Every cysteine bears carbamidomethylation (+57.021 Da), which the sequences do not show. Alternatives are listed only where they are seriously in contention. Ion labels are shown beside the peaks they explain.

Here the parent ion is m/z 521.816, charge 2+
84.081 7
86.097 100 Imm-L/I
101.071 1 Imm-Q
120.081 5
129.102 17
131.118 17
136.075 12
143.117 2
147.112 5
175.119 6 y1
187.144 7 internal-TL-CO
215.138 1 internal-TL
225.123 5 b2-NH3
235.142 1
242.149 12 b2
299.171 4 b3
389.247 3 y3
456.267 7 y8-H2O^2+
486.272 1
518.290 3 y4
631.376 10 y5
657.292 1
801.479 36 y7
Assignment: LQGLLETLR (95%); IQGIIETLR (5%)
I/L variants: identical fragment masses.
Elemental formula: C46H83N13O14 | Calculated monoisotopic mass: 1041.6182 Da | Matched intensity: 74% | Backbone bonds with an ion: 6 of 8

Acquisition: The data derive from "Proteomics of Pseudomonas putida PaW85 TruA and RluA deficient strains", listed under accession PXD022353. The sample is from Pseudomonas putida KT2440. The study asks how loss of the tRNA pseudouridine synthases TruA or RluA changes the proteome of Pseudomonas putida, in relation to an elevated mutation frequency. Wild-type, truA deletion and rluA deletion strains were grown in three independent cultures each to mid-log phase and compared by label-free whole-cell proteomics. Protein digestion was performed with trypsin. The spectra were recorded on LTQ Orbitrap XL.